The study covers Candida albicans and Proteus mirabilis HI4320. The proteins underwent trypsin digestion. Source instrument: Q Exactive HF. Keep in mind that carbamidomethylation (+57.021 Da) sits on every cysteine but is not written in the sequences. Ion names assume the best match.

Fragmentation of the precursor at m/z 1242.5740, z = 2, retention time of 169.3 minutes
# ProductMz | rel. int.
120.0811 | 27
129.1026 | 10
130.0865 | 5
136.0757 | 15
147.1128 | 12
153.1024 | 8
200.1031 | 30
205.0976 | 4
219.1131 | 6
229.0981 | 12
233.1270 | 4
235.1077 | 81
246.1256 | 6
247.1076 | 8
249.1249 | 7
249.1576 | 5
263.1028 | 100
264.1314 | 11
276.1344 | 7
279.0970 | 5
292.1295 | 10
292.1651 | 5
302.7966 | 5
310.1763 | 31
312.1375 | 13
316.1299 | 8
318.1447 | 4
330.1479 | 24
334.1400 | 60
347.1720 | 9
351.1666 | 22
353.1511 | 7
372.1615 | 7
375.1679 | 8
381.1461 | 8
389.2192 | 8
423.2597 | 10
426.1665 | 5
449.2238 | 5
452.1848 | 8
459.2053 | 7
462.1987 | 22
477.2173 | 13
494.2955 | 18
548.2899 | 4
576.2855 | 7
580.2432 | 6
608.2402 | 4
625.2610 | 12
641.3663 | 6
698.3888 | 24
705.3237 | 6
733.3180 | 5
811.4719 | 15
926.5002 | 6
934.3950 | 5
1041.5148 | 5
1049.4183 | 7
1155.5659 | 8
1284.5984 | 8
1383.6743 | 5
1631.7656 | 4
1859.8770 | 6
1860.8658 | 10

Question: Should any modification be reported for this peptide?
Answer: None to report.

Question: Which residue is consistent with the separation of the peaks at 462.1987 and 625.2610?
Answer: The match is tyrosine (Y): gap 163.0623, residue mass 163.0633.

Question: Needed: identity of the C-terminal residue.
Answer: Lysine (K)

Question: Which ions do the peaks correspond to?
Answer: 147.1128 y_1; 310.1763 y_2; 423.2597 y_3; 494.2955 y_4; 641.3663 y_5; 698.3888 y_6; 811.4719 y_7; 926.5002 y_8; 1041.5148 y_9; 1155.5659 y_10; 1284.5984 y_11; 1383.6743 y_12; 1859.8770 y_16; 263.1028 b_2; 334.1400 b_3; 462.1987 b_4; 625.2610 b_5; 129.1026 y_1-H2O; 130.0865 y_1-NH3; 292.1651 y_2-H2O; 316.1299 b_3-H2O; 608.2402 b_5-NH3; 235.1077 a_2; 200.1031 internal AQ; 205.0976 internal GF; 219.1131 internal FA; 229.0981 internal PM; 249.1249 internal TF; 276.1344 internal GFA; 292.1295 internal QY; 312.1375 internal PMT-H2O; 330.1479 internal PMT; 347.1720 internal FAQ; 389.2192 internal IGFA; 477.2173 internal PMTF; 576.2855 internal PMTFV; 705.3237 internal PMTFVE; 120.0811 imm. F; 136.0757 imm. Y; 1860.8658 y_16 isotope

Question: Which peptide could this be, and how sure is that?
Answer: DFAQYPMTFVENDDIGFAIYK
Chance of being right: 0.99

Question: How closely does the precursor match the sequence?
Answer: By calculation the m/z is 1242.5750, which means an error of -0.8 ppm.

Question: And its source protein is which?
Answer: 2',3'-cyclic-nucleotide 2'-phosphodiesterase/3'-nucleotidase (cpdB, B4F2Y1, Proteus mirabilis), residues 624 to 644.

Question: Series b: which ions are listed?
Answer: b2, b3, b4 and b5.